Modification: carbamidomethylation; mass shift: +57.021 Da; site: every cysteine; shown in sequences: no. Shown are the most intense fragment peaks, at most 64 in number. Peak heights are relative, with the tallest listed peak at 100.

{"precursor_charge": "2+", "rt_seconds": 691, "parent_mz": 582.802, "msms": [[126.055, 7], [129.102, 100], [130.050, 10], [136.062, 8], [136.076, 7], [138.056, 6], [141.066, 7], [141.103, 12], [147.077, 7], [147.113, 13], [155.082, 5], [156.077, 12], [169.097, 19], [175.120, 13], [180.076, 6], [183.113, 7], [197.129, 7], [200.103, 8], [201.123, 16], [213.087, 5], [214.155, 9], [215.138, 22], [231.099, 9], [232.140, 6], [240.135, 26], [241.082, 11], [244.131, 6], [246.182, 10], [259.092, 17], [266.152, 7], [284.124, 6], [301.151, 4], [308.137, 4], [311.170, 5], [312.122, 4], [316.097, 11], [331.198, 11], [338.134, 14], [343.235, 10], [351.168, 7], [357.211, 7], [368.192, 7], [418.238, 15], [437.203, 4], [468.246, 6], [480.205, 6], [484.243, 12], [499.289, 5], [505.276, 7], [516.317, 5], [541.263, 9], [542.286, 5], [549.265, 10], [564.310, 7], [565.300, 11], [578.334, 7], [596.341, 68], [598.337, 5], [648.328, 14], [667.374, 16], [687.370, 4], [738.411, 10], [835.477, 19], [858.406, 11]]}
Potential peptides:
1. EEAPAAPPAPSK - 99%
PTMs: none; Chemical formula: C51H81N13O18; Explained intensity: 48%; Backbone bonds with an ion: 8 of 11; Neutral mass: 1163.589 Da
Annotated peaks: 129.102 = y1-H2O; 147.113 = y1; 231.099 = a2; 240.135 = internal-APA; 241.082 = b2-H2O; 259.092 = b2; 266.152 = internal-APP; 311.170 = internal-APAA; 312.122 = b3-H2O; 331.198 = y3; 418.238 = y9++; 480.205 = b5-H2O; 499.289 = y5; 505.276 = internal-PAAPPA; 578.334 = y6-H2O; 596.341 = y6; 667.374 = y7; 738.411 = y8; 835.477 = y9

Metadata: The peptides result from digestion with trypsin. The spectra come from Orbitrap Exploris 240, and fragmentation was by HCD.